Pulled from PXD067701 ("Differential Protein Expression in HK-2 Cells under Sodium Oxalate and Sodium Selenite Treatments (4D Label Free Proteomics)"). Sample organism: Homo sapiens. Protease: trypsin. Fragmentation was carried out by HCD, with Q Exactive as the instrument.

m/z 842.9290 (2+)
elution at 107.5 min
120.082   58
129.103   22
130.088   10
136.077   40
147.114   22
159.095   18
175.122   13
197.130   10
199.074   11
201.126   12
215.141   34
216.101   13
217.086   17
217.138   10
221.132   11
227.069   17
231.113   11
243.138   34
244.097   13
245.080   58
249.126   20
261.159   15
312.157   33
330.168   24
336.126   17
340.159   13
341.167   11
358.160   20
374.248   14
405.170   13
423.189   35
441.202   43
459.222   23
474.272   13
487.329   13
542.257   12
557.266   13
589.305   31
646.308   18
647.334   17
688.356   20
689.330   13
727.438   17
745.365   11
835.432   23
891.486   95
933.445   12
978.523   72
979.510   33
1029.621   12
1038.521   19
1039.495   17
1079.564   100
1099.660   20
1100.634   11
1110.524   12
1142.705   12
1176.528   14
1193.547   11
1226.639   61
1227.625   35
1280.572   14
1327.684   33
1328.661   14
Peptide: EDLTFTSPFC[Carbamidomethyl]LQVK
Match confidence: secure
Mods: carbamidomethylation on C10
Monoisotopic mass: 1683.8178 Da
Error: +15.2 ppm
Explained intensity: 50%
Bond coverage: 9 of 13
Organism: Homo sapiens
Observed mass: 1683.843 Da
Peptide ends: one end was not made by the enzyme
Residues whose order the peaks leave open: E1-D2, P8-C10, Q12-V13
Explained peaks: 147.114 [y1] | 374.248 [y3] | 487.329 [y4] | 891.486 [y7] | 978.523 [y8] | 1079.564 [y9] | 1226.639 [y10] | 1327.684 [y11] | 245.080 [b2] | 129.103 [y1-18] | 130.088 [y1-17] | 227.069 [b2-18] | 441.202 [b4-18] | 217.086 [a2] | 330.168 [a3] | 197.130 [int(LT-18)] | 215.141 [int(LT)] | 221.132 [int(TF-28)] | 249.126 [int(TF)] | 646.308 [int(PFC[Carbamidomethyl]LQ)] | 120.082 [imm(F)]